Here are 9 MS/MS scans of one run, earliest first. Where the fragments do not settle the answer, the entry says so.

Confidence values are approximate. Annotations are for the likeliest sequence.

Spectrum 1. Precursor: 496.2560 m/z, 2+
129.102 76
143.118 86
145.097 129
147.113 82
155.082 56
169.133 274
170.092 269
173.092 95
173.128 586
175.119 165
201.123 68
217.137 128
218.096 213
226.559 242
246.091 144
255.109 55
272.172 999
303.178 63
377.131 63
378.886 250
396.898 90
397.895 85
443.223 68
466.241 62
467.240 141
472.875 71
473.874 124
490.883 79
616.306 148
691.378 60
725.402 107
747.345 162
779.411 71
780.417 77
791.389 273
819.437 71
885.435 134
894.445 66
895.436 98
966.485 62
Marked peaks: 147.11 (y1), 791.39 (y8), 201.12 (b2), 129.10 (y1-H2O), 173.13 (a2)
Interpretation: SLGSNSLADK, uncertain, 60%
Neutral mass: 990.497 Da

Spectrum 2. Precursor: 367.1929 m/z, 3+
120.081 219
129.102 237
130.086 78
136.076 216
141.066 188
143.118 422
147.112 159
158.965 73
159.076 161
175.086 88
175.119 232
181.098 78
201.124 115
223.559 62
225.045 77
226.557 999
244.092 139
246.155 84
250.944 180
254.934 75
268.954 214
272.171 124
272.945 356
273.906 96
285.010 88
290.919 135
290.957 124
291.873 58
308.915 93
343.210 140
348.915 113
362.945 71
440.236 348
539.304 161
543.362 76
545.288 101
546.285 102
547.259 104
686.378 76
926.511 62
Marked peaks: 175.12 (y1), 246.16 (y2), 440.24 (y4), 539.30 (y5), 686.38 (y6), 143.12 (a2), 120.08 (Imm-F)
Interpretation: AVENFVGHAR, secure, 99%
Modified residues: none | Matched intensity: 24% | Backbone bonds with an ion: 5 of 9 | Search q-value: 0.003 | Neutral mass: 1098.557 Da | Residues whose order the peaks leave open: A1-N4, G7-H8

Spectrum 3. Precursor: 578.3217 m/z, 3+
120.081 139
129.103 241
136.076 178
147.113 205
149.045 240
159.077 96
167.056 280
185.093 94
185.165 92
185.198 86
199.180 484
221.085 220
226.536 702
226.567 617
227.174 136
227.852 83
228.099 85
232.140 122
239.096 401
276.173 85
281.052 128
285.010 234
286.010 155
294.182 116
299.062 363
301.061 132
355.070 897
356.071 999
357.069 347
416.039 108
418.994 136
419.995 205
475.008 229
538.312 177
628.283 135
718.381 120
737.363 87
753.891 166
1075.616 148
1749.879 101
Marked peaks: 147.11 (y1), 294.18 (y2), 1075.62 (y10), 538.31 (y10 2+), 718.38 (y14 2+), 753.89 (y15 2+), 227.17 (b2), 129.10 (y1-H2O), 276.17 (y2-H2O), 199.18 (a2), 120.08 (Imm-F)
Interpretation: IIASSADPSKAEAVVFK, probable, 90%
Modified residues: none | Matched intensity: 21% | Backbone bonds with an ion: 5 of 16 | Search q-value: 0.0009 | Neutral mass: 1731.943 Da | Residues whose order the peaks leave open: S4-D7, P8-V15

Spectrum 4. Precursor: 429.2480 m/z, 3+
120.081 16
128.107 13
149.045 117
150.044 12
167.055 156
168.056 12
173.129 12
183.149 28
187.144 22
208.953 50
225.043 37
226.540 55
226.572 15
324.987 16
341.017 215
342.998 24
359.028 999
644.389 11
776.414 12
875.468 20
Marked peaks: 776.41 (y6), 875.47 (y7), 173.13 (a2)
Interpretation: VTPIVDMLNKR, uncertain, 60%
Neutral mass: 1284.722 Da

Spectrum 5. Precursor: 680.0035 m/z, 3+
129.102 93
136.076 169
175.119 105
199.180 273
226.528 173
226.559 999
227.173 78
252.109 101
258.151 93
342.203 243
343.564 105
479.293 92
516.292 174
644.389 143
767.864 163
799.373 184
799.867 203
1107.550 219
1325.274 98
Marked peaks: 175.12 (y1), 516.29 (y4), 644.39 (y5), 799.37 (y14 2+), 227.17 (b2), 342.20 (b3), 199.18 (a2), 136.08 (Imm-Y)
Interpretation: LIDVPSM[+15.9949]GYSAEDKPFPR, probable, 90%
Modified residues: oxidation on M7 | Matched intensity: 37% | Backbone bonds with an ion: 6 of 17 | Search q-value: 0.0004 | Neutral mass: 2036.989 Da | Residues whose order the peaks leave open: P5-D13, P15-P17

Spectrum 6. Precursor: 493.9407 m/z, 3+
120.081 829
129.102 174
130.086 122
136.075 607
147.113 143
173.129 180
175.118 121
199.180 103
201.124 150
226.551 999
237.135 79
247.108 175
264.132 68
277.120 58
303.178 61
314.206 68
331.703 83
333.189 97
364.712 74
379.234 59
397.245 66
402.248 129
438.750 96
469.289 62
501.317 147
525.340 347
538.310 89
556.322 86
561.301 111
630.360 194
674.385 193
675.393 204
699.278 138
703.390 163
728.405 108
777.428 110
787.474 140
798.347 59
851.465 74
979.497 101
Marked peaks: 175.12 (y1), 303.18 (y2), 402.25 (y3), 501.32 (y4), 630.36 (y5), 777.43 (y6), 469.29 (b4), 556.32 (b5), 703.39 (b6), 979.50 (b8), 538.31 (b5-H2O), 675.39 (a6), 120.08 (Imm-F)
Interpretation: RLQASFFEVVQR, secure, 99%
Modified residues: none | Matched intensity: 33% | Backbone bonds with an ion: 8 of 11 | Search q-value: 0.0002 | Neutral mass: 1478.800 Da | Residues whose order the peaks leave open: R1-A4

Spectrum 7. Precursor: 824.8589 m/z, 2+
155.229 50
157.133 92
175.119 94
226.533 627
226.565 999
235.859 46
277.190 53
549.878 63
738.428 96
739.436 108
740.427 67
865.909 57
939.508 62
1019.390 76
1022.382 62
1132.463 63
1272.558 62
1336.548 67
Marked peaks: 175.12 (y1), 1019.39 (y8), 1132.46 (y9), 1336.55 (y11), 157.13 (a2)
Interpretation: AIQGM[+15.9949]LDFDYSC[+57.0215]GR, probable, 90%
Modified residues: oxidation on M5 and carbamidomethylation on C12 | Matched intensity: 14% | Backbone bonds with an ion: 4 of 13 | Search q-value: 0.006 | Neutral mass: 1647.703 Da | Residues whose order the peaks leave open: A1-Q3, G4-M5, D7-G13

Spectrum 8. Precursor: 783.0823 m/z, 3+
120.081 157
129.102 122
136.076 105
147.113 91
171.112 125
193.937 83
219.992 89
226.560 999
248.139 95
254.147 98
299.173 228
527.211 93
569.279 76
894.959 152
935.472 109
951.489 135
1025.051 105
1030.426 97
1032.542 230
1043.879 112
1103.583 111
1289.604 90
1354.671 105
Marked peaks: 147.11 (y1), 935.47 (y9), 1032.54 (y10), 1103.58 (y11), 894.96 (y18 2+), 951.49 (y19 2+), 1025.05 (y20 2+), 171.11 (b2), 299.17 (b3), 129.10 (y1-H2O), 120.08 (Imm-F)
Interpretation: VAQFIGGNTLDKAPSGPVSDFVK, probable, 90%
Modified residues: none | Matched intensity: 43% | Backbone bonds with an ion: 8 of 22 | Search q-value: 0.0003 | Neutral mass: 2346.225 Da | Residues whose order the peaks leave open: V1-A2, G6-K12, S15-V22

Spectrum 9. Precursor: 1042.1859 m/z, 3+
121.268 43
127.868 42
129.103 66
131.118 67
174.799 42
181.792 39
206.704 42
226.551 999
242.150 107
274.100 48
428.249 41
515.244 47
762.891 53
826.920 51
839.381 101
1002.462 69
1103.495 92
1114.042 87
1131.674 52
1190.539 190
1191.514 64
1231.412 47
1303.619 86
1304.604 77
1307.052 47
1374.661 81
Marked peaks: 839.38 (y8), 1002.46 (y9), 1103.50 (y10), 1190.54 (y11), 1303.62 (y12), 1374.66 (y13), 1114.04 (y22 2+), 242.15 (b2), 515.24 (b5), 129.10 (y1-H2O)
Interpretation: IQSADLAAQKPGEAVDGVALSTYSSANDFAK, probable, 90%
Modified residues: none | Matched intensity: 35% | Backbone bonds with an ion: 9 of 30 | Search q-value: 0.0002 | Neutral mass: 3123.536 Da | Residues whose order the peaks leave open: I1-Q2, S3-D5, L6-Q9, K10-V18, S24-K31

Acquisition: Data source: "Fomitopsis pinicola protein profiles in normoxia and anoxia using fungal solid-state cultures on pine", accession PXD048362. This sample is of Fomitopsis pinicola origin. Shotgun proteomics compared the brown-rot fungus Fomitopsis pinicola grown in solid-state culture on pine wood under normoxia (air) and anoxia (nitrogen). The aim was to characterise the molecular changes, including wood-degrading enzymes, induced by each atmosphere. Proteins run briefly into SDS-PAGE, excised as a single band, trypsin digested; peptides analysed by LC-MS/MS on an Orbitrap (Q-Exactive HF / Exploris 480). For digestion, trypsin was used. Tandem mass spectra were obtained on Orbitrap Exploris 480.